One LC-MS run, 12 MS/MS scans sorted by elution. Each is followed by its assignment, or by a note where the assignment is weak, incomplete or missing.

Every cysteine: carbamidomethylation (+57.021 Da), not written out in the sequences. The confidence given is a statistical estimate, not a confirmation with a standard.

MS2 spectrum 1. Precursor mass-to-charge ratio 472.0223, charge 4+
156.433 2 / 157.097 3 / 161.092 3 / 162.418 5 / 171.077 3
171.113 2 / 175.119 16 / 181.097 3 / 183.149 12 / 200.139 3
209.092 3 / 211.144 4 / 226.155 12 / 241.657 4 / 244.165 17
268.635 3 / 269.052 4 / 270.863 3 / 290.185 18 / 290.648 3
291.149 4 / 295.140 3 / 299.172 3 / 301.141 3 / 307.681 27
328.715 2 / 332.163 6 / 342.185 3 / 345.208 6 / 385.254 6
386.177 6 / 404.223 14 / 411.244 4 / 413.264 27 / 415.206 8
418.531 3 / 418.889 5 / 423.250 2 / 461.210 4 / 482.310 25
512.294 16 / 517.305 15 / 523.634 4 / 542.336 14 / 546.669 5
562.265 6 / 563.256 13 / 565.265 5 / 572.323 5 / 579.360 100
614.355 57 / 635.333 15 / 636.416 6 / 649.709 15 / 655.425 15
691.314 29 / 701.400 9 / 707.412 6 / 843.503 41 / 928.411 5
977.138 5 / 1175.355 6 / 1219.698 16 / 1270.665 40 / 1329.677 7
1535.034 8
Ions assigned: -
Match: unidentified

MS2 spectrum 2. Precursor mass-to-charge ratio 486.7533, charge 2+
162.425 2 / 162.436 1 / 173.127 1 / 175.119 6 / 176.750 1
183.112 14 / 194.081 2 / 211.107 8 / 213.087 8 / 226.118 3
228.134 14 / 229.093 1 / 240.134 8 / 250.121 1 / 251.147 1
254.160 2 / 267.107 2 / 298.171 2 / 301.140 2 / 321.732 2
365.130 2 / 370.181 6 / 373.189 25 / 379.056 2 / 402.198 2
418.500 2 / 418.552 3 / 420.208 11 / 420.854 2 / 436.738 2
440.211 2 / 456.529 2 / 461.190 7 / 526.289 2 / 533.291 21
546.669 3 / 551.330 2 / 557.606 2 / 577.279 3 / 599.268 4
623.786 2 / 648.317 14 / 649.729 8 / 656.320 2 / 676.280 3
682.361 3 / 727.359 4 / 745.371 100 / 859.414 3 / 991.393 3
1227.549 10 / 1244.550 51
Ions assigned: y4 (420.208), y5 +I (533.291), y6 +D (648.317), y7 +P (745.371), y7++ (373.189), y8 +N (859.414), b2 +LN (228.134), b4 +PD (440.211), y4-H2O (402.198), y7-H2O (727.359), b2-NH3 (211.107), int PD (213.087), int PDIGTD (599.268)
Match: LNPDIGTDK (0.95)
Molecular formula: C41H69N11O16; Mass error: -0.3 ppm

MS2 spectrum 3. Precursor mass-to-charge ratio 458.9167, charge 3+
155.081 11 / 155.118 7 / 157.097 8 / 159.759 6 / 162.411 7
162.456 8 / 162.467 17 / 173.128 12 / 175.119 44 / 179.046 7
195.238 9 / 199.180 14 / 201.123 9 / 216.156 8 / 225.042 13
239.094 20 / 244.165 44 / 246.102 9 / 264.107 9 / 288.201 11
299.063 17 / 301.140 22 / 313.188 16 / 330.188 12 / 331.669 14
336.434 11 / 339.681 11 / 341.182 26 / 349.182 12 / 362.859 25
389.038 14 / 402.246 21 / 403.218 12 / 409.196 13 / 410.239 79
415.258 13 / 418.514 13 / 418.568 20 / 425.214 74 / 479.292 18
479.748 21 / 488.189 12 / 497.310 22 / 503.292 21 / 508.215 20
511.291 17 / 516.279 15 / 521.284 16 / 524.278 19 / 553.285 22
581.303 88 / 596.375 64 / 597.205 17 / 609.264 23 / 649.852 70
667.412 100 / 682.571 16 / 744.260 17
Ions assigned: -
Match: not identified

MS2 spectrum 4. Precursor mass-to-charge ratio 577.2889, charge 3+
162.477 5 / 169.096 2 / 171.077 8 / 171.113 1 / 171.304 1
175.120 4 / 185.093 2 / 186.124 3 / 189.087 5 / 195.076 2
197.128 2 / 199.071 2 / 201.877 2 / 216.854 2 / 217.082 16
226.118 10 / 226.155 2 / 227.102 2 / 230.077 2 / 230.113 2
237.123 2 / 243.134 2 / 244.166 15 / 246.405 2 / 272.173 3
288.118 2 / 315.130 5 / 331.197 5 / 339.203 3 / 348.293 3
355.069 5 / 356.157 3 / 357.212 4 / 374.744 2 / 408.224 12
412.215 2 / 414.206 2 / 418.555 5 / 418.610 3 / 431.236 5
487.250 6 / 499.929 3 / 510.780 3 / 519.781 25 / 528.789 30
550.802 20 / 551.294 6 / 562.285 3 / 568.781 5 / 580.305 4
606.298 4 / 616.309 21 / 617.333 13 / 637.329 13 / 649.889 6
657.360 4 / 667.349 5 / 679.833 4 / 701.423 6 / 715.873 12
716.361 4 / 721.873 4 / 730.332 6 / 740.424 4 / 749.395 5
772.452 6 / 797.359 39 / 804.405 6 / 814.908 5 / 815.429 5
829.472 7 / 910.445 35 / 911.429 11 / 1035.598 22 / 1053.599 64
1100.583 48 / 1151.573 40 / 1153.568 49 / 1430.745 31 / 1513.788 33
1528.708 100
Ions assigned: y5 (562.285), y7 +LE (804.405), y10 +PAK (1100.583), y10++ (550.802), y12++ +NV (657.360), y13++ +E (721.873), y14 +A (1513.788), y15++ +D (814.908), b2 +TD (217.082), b3 +A (288.118), b2-H2O (199.071), b11-NH3 (1151.573), a2 (189.087), int AEN (315.130)
Match: TDAENVPAKLETANEK (0.60)

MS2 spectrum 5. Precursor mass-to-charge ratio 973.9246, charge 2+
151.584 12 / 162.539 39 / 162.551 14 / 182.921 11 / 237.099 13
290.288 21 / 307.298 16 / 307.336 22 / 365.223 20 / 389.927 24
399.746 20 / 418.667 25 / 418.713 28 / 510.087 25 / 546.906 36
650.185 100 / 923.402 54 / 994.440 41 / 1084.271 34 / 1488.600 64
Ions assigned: y10 (923.402), y11 +A (994.440), y15 (1488.600)
Match: SQSGVMDFTAGGSSNTDTGK (0.60)

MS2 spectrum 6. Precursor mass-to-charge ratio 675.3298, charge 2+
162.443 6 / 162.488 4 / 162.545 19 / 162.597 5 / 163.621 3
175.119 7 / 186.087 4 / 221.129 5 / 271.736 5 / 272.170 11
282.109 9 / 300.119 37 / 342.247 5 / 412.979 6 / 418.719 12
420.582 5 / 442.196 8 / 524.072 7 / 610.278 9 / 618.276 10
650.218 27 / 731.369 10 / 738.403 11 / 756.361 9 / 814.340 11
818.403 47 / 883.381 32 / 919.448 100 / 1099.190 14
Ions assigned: y1 +R (175.119), y6 (731.369), y7 +S (818.403), y8 +T (919.448), b3-H2O (300.119), int AN (186.087)
Match: DTTITSLEEANR (0.90)
Molecular formula: C54H92N16O24; Mass error: -1.5 ppm

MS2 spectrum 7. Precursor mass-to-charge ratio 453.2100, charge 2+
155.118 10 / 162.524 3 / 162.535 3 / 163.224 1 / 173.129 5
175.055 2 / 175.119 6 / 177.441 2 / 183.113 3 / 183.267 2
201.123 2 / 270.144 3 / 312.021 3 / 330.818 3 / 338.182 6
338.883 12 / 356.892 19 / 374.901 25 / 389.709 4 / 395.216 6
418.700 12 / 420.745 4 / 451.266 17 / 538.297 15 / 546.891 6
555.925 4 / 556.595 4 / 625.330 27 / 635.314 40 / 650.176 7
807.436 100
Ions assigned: y1 +R (175.119), y2 +Y (338.182), y3 +L (451.266), y4 +S (538.297), y5 +S (625.330), b2-H3PO4 (183.113), b3-H3PO4 (270.144)
Match: S(ph)LSSLYR (0.95)
Molecular formula: C36H61N10O15P; Mass error: -0.1 ppm

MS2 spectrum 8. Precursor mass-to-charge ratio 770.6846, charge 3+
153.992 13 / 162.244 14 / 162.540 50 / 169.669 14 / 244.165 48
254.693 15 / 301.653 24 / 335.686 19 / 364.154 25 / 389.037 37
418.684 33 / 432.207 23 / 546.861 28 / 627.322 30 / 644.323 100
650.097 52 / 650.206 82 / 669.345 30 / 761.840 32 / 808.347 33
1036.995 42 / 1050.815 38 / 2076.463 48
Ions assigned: -
Match: no reliable match

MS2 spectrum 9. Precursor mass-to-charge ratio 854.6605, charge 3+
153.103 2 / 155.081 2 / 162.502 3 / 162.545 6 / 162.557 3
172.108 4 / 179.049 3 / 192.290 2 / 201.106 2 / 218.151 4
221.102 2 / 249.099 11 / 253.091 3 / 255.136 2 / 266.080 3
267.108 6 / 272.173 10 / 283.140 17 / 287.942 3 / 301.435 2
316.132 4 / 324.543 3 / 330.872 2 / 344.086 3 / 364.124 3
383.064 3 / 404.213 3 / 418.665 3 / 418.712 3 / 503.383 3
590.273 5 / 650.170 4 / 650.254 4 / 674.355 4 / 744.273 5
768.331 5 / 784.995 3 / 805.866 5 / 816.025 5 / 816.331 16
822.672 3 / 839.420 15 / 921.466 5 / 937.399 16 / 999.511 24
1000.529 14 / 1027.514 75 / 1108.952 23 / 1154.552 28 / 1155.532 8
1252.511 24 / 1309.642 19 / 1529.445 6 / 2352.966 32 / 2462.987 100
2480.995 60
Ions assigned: y2 +AK (218.151), y4 +GE (404.213), y6 +GE (590.273), y9 +AFL (921.466), b2 +EH (267.108), y11-H2O (1155.532), b2-H2O (249.099), b3-H2O (364.124)
Match: EHDDGTNFDY(ph)DHDAFLGEGEAK (0.50) or EHDDGT(ph)NFDYDHDAFLGEGEAK (0.10)
The doubt is over which residue is modified.

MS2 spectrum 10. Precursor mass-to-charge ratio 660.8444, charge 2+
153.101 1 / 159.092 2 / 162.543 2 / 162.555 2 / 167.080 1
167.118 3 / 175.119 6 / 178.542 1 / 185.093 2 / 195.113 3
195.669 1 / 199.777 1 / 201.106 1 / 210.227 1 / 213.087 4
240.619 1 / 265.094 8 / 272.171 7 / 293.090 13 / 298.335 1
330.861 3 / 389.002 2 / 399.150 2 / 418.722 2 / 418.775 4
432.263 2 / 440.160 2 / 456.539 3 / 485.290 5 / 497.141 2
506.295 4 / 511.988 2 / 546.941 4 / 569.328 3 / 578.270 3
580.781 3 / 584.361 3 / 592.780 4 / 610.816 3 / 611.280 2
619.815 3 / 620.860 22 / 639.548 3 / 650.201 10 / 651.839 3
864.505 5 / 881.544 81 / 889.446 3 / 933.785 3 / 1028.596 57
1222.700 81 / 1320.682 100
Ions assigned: -
Match: unidentified

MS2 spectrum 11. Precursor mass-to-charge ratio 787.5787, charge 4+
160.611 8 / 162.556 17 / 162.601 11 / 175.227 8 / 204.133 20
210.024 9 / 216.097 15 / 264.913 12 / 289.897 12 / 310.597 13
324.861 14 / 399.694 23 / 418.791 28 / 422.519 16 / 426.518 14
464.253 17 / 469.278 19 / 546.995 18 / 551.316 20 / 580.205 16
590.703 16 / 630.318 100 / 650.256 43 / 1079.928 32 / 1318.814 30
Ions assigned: -
Match: unidentified

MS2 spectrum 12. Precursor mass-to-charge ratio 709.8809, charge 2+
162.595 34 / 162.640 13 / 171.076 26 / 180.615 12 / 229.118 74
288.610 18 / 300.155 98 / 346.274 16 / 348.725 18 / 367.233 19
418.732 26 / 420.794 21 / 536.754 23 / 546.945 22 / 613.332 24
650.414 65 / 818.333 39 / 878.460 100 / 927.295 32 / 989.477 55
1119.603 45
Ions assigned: y7 (878.460), y9 +LQ (1119.603), b2 +ID (229.118), b3 +A (300.155), y8-NH3 (989.477)
Match: IDALQDEINFLK (0.70)

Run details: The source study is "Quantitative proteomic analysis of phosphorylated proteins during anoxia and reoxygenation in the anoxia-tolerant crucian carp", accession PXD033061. The specimen is from Carassius carassius. Experimental condition: material: brain; extract: phosphopeptides (TiO2 enrichment). Protease used: trypsin. Instrument used: Q Exactive.